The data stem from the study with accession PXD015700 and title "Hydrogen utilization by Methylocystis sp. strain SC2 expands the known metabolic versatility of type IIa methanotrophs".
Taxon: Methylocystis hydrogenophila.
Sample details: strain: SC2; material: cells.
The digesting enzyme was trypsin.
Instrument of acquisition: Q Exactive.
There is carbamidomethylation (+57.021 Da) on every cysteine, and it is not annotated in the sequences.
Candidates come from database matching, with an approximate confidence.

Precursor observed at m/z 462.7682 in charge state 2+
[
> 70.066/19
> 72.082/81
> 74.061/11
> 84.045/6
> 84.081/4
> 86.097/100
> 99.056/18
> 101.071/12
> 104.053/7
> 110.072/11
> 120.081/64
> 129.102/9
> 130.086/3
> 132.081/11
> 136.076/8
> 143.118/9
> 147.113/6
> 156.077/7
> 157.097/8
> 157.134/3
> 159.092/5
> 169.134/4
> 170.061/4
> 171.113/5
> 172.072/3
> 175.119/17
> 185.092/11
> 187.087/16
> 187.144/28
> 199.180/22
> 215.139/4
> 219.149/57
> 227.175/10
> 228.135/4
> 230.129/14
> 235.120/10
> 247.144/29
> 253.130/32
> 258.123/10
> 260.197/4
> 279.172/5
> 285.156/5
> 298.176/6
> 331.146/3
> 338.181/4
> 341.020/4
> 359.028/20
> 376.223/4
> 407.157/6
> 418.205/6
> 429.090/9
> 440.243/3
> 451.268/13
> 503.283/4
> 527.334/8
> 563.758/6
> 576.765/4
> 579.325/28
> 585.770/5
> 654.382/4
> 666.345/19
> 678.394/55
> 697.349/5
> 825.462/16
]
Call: VFVQLYR
Match confidence: 0.99
Other contenders: -
Theoretical neutral mass: 923.5229 Da; Mass error: -1.1 ppm; Bond coverage: 6 of 6; Measured neutral mass: 923.522 Da
Annotated peaks: y1 at 175.119 | y2 at 338.181 | y3 at 451.268 | y4 at 579.325 | y5 at 678.394 | y6 at 825.462 | b2 at 247.144 | a2 at 219.149 | internal VQ at 228.135 | immonium V at 72.082 | immonium Q-NH3 at 84.045 | immonium L/I at 86.097 | immonium Q at 101.071 | immonium F at 120.081 | immonium Y at 136.076